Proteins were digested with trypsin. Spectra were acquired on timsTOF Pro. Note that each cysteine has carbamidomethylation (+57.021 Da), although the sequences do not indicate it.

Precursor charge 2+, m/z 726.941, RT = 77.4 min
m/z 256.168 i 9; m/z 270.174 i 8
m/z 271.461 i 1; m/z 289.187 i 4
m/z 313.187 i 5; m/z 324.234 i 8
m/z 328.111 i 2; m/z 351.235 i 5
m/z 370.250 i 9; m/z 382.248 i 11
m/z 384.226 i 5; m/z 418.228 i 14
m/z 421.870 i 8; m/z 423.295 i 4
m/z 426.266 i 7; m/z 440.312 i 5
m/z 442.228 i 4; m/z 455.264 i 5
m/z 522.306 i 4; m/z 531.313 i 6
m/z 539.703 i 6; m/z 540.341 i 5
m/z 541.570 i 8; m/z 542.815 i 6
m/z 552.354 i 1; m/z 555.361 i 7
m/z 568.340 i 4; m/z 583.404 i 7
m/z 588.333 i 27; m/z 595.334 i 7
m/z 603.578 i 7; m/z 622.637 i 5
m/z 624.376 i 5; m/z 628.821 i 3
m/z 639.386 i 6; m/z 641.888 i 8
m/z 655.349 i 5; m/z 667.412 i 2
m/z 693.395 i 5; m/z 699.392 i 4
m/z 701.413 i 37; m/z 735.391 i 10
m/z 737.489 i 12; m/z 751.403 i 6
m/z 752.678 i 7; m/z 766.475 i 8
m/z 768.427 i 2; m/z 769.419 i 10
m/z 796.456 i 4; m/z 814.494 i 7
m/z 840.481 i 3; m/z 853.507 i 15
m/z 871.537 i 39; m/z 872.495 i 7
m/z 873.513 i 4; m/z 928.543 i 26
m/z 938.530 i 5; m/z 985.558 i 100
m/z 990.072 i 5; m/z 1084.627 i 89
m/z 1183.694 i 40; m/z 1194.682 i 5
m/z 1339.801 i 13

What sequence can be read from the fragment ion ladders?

The precursor, m/z 726.941 with charge state 2+, has neutral mass 1451.867 Da.

y ladder, read from the C-terminal end, beginning with water plus a proton (19.018):
y 289.187: +270.169 = an unresolved gap
y 418.228: +129.041 = E
y 531.313: +113.085 = L/I
y 588.333: +57.020 = G
y 701.413: +113.080 = L/I
y 814.494: +113.081 = L/I
y 928.543: +114.049 = a mass that would fit N, or G + G
y 985.558: +57.015 = G
y 1084.627: +99.069 = V
y 1183.694: +99.067 = V
y 1339.801: +156.107 = tentatively R, or G + V, order unknown
Beyond the last y ion, up to the whole peptide (MH+): 113.07 = L/I

Partial sequence: L<156.107>VVG<114.049>LLGLE<270.169>. Leu and Ile weigh the same, so both are written L.

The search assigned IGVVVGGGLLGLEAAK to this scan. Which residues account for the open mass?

156.107 Da is GV, whose residues add up to 156.090.
114.049 Da is GG, whose residues add up to 114.043.
270.169 Da is AAK, whose residues add up to 270.169.
Total: 1451.871 Da calculated, 1451.867 Da from the precursor.

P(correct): 0.99
Assignments: 289.19 [y3]; 313.19 [int(VVGG)]; 351.24 [b4-H2O]; 418.23 [y4]; 531.31 [y5]; 542.82 [y12++]; 588.33 [y6]; 639.39 [b8]; 641.89 [y14++]; 701.41 [y7]; 814.49 [y8]; 853.51 [y9-H2O]; 871.54 [y9]; 928.54 [y10]; 985.56 [y11]; 1084.63 [y12]; 1183.69 [y13]; 1339.80 [y15]